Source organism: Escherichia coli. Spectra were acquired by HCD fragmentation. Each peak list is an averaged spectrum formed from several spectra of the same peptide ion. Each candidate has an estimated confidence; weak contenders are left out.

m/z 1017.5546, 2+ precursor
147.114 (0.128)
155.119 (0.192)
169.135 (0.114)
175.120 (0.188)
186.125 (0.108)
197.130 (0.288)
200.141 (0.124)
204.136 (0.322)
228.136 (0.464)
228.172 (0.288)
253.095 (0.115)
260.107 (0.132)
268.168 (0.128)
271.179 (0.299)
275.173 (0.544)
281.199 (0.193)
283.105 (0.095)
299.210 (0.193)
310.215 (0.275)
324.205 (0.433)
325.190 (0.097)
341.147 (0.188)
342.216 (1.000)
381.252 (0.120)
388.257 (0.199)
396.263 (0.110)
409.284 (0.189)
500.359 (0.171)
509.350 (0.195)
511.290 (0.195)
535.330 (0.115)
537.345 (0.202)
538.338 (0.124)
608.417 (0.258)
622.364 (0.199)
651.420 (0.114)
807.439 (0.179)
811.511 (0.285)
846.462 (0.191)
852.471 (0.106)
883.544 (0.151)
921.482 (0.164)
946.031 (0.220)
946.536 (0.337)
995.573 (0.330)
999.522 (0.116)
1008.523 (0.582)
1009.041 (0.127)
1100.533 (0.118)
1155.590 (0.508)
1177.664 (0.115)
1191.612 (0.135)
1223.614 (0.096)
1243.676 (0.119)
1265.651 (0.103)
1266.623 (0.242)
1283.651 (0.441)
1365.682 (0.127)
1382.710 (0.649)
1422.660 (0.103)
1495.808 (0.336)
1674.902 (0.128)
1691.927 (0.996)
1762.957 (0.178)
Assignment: VK(co2)APVIVQFSNGGASFIAGK, very strong
Elemental formula: C93H148N24O27; Calculated monoisotopic mass: 2033.0946 Da; Bond coverage: 15 of 19; From protein: Fructose-bisphosphate aldolase class 2 (fbaA, P0AB71); Residues: 53-72
Explained peaks: [(1691.927, "y(17)"), (1382.710, "y(14)"), (1008.523, "y(11)"), (275.173, "y(3)"), (1155.590, "y(12)"), (228.136, "internal-VQ"), (1283.651, "y(13)"), (1495.808, "y(15)"), (204.136, "y(2)"), (197.130, "internal-PV"), (310.215, "internal-PVI"), (1266.623, "y(13)-NH3"), (537.345, "internal-PVIVQ"), (388.257, "y(4)"), (622.364, "y(6)"), (846.462, "y(17)++"), (409.284, "internal-PVIV"), (807.439, "y(9)"), (1762.957, "y(18)"), (921.482, "y(10)"), (1674.902, "y(17)-NH3"), (268.168, "internal-APV"), (147.114, "y(1)"), (1365.682, "y(14)-NH3"), (1009.041, "precursor-NH3++"), (200.141, "internal-VQ-CO"), (381.252, "internal-APVI"), (535.330, "y(5)"), (169.135, "internal-PV-CO"), (186.125, "y(2)-H2O"), (1265.651, "y(13)-H2O"), (325.190, "b(3)-H2O")]